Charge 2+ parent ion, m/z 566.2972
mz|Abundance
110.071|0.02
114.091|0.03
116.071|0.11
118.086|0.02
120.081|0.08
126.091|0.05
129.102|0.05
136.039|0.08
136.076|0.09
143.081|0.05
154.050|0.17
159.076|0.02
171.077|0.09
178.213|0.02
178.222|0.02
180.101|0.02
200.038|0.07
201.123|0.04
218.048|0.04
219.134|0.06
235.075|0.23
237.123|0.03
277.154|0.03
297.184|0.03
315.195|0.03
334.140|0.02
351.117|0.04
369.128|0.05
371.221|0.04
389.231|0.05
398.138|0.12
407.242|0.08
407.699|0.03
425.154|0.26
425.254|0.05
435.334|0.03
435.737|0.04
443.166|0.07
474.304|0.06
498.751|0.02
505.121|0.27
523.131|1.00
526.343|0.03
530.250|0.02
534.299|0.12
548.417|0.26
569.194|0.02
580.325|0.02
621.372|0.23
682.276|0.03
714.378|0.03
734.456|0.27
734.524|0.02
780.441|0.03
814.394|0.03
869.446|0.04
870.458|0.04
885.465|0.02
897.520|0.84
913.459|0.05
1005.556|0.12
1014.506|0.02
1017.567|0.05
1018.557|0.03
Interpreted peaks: 118.086 y1 +V | 219.134 y2 +T | 474.304 y4 +RV | 621.372 y5 +F | 734.456 y6 +L | 897.520 y7 +Y | 235.075 b2 +SM(ox) | 398.138 b3 +Y | 814.394 b6 +LFR | 407.699 b6++ | 913.459 b7 +V | 1014.506 b8 +T | 201.123 y2-H2O | 171.077 b2-CH4SO | 334.140 b3-CH4SO | 498.751 b8-H2O++ | 885.465 a7 | 534.299 p-CH4SO++ | 580.325 int(YLFR) | 120.081 F immonium | 136.076 Y immonium
Sequences that fit:
  SM(ox)YLFRVTV [near certain, 99%]
Modifications: oxidation on M2; Elemental formula: C52H82N12O14S; Calculated monoisotopic mass: 1130.5794 Da; Error: +0.4 ppm; Intensity explained: 41%; Bond coverage: 7 of 8; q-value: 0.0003

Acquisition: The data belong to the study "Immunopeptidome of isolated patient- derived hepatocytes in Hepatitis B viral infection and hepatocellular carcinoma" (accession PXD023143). Species sampled: Homo sapiens. The sample: extract: HLA-I bound peptides (immunoprecipitation). A protease was not used on the sample before the peptides were measured. Instrument: Orbitrap Fusion Lumos, HCD.